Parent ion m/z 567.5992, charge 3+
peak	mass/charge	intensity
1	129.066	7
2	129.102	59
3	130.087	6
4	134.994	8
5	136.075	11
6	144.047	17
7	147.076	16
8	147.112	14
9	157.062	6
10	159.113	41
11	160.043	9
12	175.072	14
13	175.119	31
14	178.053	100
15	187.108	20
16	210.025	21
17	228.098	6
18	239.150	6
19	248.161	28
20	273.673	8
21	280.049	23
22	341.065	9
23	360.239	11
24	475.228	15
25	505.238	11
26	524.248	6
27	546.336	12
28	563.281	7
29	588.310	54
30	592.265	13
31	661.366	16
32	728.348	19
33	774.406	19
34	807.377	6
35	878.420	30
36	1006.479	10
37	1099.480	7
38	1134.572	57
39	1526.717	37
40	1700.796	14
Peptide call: SSKATGGMSAKGGMSMGR
Chance of being right: 80%
Competing matches: SSAKTGGMSAKGGMSMGR (prob. 10%)
Peak labels, assuming the first: 175.119 is y1, 1526.717 is y16, 175.072 is b2, 807.377 is b9, 878.420 is b10, 1006.479 is b11, 157.062 is b2-H2O, 147.076 is a2, 1700.796 is prec

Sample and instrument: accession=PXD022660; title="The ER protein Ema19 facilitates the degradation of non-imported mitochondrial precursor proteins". Species in the dataset: Chlamydomonas reinhardtii and Saccharomyces cerevisiae. Sample details: material: cell lysate; medium: full medium with 2% glucose; extract: GFP-Trap co-immunoprecipitation, on-bead tryptic digest. Digest: trypsin. Acquisition was done on Q Exactive HF. Peaks come from MaxQuant's processed lists, in which most multiply charged fragments are given as 1+.